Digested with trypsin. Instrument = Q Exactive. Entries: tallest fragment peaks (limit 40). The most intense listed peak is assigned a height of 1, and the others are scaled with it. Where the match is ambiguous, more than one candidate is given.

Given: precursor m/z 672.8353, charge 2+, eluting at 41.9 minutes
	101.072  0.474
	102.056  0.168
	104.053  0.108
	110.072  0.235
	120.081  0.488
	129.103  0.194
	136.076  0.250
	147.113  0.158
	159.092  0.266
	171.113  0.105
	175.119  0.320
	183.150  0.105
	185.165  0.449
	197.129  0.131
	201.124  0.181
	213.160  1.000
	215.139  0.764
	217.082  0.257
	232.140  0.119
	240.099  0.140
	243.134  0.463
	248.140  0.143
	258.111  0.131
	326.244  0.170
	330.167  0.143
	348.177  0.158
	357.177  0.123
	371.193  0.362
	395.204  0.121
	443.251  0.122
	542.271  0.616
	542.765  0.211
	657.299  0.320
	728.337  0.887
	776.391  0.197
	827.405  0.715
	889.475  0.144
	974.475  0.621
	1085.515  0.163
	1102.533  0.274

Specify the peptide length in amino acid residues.
Length: 11 residues.

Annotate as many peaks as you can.
| m/z | ion |
|---|---|
| 175.119 | y1 |
| 232.140 | y2 |
| 395.204 | y3 |
| 542.271 | y4 |
| 657.299 | y5 |
| 728.337 | y6 |
| 827.405 | y7 |
| 974.475 | y8 |
| 1102.533 | y9 |
| 243.134 | b2 |
| 371.193 | b3 |
| 1085.515 | y9-17 |
| 542.765 | y9-18(2+) |
| 215.139 | a2 |
| 171.113 | internal VA |
| 240.099 | internal EQ-18 |
| 258.111 | internal EQ |
| 101.072 | imm. Q |
| 102.056 | imm. E |
| 120.081 | imm. F |
| 136.076 | imm. Y |

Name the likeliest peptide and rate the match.
LEQFVADFYGR (99%)

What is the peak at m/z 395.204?
m/z 395.204 is y3: the last 3 residues (YGR), charge 1+.

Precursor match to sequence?
The deviation from the calculated m/z of 672.8328 is +3.7 ppm.